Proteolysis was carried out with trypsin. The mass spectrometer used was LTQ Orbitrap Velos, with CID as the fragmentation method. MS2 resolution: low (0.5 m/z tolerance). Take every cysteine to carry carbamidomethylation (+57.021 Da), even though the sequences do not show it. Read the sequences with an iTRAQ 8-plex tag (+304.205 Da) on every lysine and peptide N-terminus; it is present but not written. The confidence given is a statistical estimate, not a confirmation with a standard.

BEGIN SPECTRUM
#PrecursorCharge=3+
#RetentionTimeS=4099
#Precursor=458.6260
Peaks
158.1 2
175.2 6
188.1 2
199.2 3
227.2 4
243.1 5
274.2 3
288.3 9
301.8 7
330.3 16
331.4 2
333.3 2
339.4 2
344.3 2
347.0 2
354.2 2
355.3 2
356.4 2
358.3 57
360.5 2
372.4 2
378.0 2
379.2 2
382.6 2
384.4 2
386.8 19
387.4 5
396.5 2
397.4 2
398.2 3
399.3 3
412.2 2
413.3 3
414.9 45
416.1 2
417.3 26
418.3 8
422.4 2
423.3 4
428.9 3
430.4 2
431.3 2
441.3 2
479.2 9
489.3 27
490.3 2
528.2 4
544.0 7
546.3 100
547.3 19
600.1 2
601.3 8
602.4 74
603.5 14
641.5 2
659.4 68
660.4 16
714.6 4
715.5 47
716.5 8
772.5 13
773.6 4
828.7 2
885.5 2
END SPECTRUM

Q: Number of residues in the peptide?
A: The peptide has 9 residues.

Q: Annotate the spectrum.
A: 175.2 -> y1; 288.3 -> y2; 330.3 -> y5++; 358.3 -> b4++; 386.8 -> y6++; 399.3 -> y3-H2O; 414.9 -> b5++; 417.3 -> y3; 479.2 -> y8++ or b6++; 489.3 -> b2; 490.3 -> b2 13C; 544.0 -> b7++; 546.3 -> y4; 547.3 -> y4 13C; 602.4 -> b3; 603.5 -> b3 13C; 659.4 -> y5; 660.4 -> y5 13C; 715.5 -> b4; 716.5 -> b4 13C; 772.5 -> y6; 773.6 -> y6 13C; 828.7 -> b5

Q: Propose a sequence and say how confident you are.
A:
1. LAIILEELR	0.99

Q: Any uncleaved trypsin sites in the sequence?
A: No, none.

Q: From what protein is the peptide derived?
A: Transmembrane and coiled-coil domain family 3 (Tmcc3, A0ABK0LNJ4, Rattus norvegicus), residues 331 to 339.

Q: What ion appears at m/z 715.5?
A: m/z 715.5 corresponds to b4, i.e. the first 4 residues (LAII), charge 1+.